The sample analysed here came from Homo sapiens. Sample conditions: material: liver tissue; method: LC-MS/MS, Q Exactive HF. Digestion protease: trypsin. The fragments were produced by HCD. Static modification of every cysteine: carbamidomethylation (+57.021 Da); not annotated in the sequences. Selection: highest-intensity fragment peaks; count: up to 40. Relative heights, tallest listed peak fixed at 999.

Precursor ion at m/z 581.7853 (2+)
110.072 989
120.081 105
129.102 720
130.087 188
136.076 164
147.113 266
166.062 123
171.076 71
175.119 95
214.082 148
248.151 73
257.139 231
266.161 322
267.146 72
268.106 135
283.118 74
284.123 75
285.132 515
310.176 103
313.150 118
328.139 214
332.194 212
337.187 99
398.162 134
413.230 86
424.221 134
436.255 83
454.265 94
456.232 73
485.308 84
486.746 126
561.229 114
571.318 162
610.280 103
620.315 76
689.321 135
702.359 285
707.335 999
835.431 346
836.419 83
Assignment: [Carbamyl]-FHKPGENYK
Assignment confidence: 0.99
PTMs: carbamylation on the N-terminus | Monoisotopic mass: 1161.5567 Da | Precursor mass error: -0.6 ppm | Share of listed intensity explained: 63% | Source protein: Glutamine--tRNA ligase (QARS1, P47897) | Position in protein: 231-239
Ions assigned: [(707.335, "y6"), (110.072, "immonium H"), (129.102, "y1-H2O"), (835.431, "y7"), (266.161, "internal-HK"), (147.113, "y1"), (328.139, "b2"), (130.087, "y1-NH3"), (136.076, "immonium Y"), (689.321, "y6-H2O"), (424.221, "y3"), (486.746, "y8++"), (561.229, "internal-PGENY"), (120.081, "immonium F"), (310.176, "y2"), (610.280, "y5"), (284.123, "internal-PGE"), (456.232, "b3")]